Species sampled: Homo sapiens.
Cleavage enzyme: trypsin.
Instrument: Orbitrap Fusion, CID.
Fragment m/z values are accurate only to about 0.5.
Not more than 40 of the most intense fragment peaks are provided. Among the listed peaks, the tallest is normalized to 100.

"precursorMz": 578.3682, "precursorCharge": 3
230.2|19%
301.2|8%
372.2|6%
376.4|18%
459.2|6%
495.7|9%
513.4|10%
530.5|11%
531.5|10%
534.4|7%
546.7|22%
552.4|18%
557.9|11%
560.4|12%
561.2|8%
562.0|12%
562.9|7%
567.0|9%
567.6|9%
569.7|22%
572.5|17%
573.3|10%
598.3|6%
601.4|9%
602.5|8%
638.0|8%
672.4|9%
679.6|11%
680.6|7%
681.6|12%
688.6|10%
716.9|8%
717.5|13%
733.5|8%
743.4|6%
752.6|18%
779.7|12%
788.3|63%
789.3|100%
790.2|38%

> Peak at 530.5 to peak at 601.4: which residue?
Observed difference: 70.9. Matching residue: alanine (A). Residue mass: 71.0.

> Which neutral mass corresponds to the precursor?
M = (m/z − 1.00728) × 3 = 1732.083 Da.

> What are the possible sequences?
{"[+229.1629]-AASAAAAGSLK[+229.1629]K[+229.1629]": "99%"}

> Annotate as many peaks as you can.
301.2 b1; 376.4 y1; 459.2 b3; 530.5 b4; 567.0 y7^2+; 572.5 parent-H2O^3+; 601.4 b5; 638.0 y9^2+; 672.4 b6; 679.6 b11^2+; 681.6 y10^2+; 716.9 y11^2+; 733.5 y2; 743.4 b7

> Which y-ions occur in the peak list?
y1, y2, y7, y9, y10 and y11.

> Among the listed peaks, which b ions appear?
b1, b3, b4, b5, b6, b7 and b11.